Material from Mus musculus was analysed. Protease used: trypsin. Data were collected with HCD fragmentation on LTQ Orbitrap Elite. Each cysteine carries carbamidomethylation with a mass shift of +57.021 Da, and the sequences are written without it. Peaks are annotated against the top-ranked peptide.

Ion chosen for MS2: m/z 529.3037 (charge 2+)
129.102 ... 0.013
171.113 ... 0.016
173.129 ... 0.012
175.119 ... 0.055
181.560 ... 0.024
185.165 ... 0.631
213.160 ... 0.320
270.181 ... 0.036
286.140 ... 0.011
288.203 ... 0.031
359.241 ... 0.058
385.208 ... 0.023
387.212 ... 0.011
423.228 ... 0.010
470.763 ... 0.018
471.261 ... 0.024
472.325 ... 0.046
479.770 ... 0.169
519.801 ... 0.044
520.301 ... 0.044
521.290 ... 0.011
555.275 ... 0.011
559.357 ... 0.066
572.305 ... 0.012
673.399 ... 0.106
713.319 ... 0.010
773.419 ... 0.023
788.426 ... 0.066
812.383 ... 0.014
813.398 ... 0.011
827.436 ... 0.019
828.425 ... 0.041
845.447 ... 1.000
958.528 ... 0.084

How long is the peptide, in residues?
10 residues long.

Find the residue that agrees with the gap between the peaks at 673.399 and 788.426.
The peaks are 115.027 apart, matching aspartate (D) with residue mass 115.027.

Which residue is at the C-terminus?
R (arginine).

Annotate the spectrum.
m/z 175.119: y1
m/z 288.203: y2
m/z 359.241: y3
m/z 472.325: y4
m/z 559.357: y5
m/z 673.399: y6
m/z 788.426: y7
m/z 845.447: y8
m/z 423.228: y8²⁺
m/z 958.528: y9
m/z 479.770: y9²⁺
m/z 213.160: b2
m/z 270.181: b3
m/z 385.208: b4
m/z 827.436: y8-H2O
m/z 828.425: y8-NH3
m/z 470.763: y9-H2O²⁺
m/z 471.261: y9-NH3²⁺
m/z 185.165: a2
m/z 520.301: precursor-H2O²⁺
m/z 171.113: int LG
m/z 286.140: int LGD

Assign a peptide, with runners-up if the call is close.
1. VLGDNSLAIR (0.99)

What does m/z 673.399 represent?
It is y6 at m/z 673.399: the last 6 residues (NSLAIR), charge 1+.

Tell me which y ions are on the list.
y1, y2, y3, y4, y5, y6, y7, y8 and y9.

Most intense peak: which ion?
m/z 845.447, ion y8, the last 8 residues (GDNSLAIR), charge 1+.

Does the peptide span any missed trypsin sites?
Count: 0.